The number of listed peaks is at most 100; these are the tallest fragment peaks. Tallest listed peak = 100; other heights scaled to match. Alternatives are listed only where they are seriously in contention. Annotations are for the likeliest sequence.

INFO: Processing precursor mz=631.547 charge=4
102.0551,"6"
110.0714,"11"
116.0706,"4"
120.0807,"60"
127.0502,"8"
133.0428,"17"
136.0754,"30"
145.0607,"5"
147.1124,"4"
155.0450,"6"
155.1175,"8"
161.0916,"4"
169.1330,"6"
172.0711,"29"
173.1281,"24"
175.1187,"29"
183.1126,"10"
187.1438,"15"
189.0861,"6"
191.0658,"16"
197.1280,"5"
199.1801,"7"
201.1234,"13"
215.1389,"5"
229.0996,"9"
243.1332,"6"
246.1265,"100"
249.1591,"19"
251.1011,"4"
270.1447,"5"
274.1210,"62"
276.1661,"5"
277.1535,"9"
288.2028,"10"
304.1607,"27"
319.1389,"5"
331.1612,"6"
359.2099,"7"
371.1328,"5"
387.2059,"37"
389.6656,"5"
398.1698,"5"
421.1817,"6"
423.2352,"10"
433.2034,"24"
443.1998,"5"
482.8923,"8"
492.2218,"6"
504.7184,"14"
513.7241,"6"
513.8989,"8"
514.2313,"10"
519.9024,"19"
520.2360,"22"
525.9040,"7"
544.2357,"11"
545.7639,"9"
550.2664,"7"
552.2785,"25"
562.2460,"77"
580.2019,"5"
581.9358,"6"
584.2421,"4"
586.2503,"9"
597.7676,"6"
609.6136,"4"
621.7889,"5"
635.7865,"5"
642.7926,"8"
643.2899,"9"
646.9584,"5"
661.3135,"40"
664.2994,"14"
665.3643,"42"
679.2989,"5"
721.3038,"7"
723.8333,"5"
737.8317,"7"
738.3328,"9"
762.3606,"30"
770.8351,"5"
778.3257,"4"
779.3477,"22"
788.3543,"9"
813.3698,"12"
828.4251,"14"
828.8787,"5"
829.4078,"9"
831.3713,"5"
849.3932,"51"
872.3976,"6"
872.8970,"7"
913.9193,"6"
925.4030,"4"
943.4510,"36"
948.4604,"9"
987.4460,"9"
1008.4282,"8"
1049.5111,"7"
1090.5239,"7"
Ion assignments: Imm-E (102.0551); Imm-H (110.0714); Imm-F (120.0807); a1 (133.0428); Imm-Y (136.0754); ST-CO internal (161.0916); TV-CO internal (173.1281); y1 (175.1187); TV-H2O internal (183.1126); ST internal (189.0861); TV internal (201.1234); a2 (246.1265); IY-CO internal (249.1591); b2 (274.1210); IY internal (277.1535); y2 (304.1607); y5++ (331.1612); a3 (359.2099); b3 (387.2059); PAHD internal (421.1817); y3 (433.2034); b11+++ (443.1998); b12+++ (492.2218); b13+++ (525.9040); y4-H2O (544.2357); b4 (550.2664); y4 (562.2460); PAHDY internal (584.2421); b10++ (635.7865); y5 (661.3135); b11++ (664.2994); PAHDYH internal (721.3038); b12++ (737.8317); b12++ isotope (738.3328); y6 (762.3606); b13-H2O++ (779.3477); b13++ (788.3543); b14-H2O++ (828.8787); y7 (849.3932); b15-H2O++ (872.3976); b15-H2O++ isotope (872.8970); y8 (948.4604); y17++ (987.4460); y9 (1049.5111)
Proposed peptides:
#1 C[Carbamidomethyl]LIYPAHDYHGFTVSTVEEER (0.99)
Modifications: carbamidomethylation on C1; Formula: C112H163N29O36S; Share of listed intensity explained: 62%; Bonds covered: 14 of 20; From protein: Persulfide dioxygenase ETHE1, mitochondrial (ETHE1, O95571); Protein positions: 189-209; Organism: Homo sapiens

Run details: The sample was sourced from Homo sapiens. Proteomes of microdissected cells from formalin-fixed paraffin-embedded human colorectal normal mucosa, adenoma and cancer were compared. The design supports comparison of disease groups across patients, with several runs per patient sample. Experimental condition: material: colorectal tissue, microdissected cells (FFPE); clinical group: normal mucosa. MS/MS fragmentation: HCD.